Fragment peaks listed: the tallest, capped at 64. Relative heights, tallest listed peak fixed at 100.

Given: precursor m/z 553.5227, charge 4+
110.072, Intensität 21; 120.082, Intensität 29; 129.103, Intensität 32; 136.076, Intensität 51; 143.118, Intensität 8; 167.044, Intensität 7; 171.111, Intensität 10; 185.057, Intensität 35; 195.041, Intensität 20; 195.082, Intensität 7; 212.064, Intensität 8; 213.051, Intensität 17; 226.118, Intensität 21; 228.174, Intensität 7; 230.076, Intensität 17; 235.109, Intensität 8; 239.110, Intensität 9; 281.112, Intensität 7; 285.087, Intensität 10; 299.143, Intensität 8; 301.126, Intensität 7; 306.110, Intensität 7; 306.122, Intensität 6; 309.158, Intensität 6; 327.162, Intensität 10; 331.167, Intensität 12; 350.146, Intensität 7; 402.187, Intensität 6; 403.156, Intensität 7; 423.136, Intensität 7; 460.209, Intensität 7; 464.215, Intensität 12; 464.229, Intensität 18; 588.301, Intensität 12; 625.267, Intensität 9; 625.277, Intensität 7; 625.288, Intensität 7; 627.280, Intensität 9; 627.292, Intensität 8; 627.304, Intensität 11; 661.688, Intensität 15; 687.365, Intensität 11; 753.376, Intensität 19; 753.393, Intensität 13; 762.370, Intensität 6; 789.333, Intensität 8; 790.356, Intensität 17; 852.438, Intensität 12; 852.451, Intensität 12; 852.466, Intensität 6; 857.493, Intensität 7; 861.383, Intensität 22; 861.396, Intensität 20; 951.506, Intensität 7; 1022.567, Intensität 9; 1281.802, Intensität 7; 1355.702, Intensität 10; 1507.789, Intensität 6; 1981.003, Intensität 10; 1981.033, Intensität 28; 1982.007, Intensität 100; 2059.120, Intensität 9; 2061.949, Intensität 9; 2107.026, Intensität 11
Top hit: DNPQTHYYAVAVVKKDTDF 90%
Modified residues: none
Molecular formula: C100H147N25O32
Theoretical neutral mass: 2210.0644 Da
Share of listed intensity explained: 45%
From protein: Serotransferrin (TF, Q29443)
Species: Bos taurus
Residues the ladder does not order: D1-N2, P3-Y7, Y8-V10, K15-T17, D18-F19
Labelled peaks:
| m/z | ion |
|---|---|
| 110.07 | imm. H |
| 120.08 | imm. F |
| 136.08 | imm. Y |
| 212.06 | b2-H2O+ |
| 213.05 | b2-NH3+ |
| 230.08 | b2+ |
| 281.11 | y2+ |
| 299.14 | a3+ |
| 309.16 | int PQT-H2O |
| 327.16 | int PQT |
| 460.21 | int KDTD |
| 464.23 | int PQTH |
| 588.30 | y11-NH3++ |
| 625.29 | y5+ |
| 627.29 | int PQTHY |
| 753.38 | y6+ |
| 790.36 | int PQTHYY |
| 852.45 | y7+ |
| 951.51 | y8+ |
| 1022.57 | y9+ |
| 1355.70 | y12+ |
| 1982.01 | y17+ |

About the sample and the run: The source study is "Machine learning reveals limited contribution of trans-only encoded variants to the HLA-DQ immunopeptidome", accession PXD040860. The biological source of the sample is Homo sapiens. Sample details: run type: fraction series; strain: IHW09100; material: HLA-homozygous B lymphoblastoid cells; medium: RPMI with 15% fetal bovine serum and sodium pyruvate; extract: HLA-DQ-bound peptides (SPVL3 antibody affinity eluate); fraction: RP-HPLC fraction 21. No digest: the peptides were measured without adding a protease. The measurements were made on TripleTOF 5600.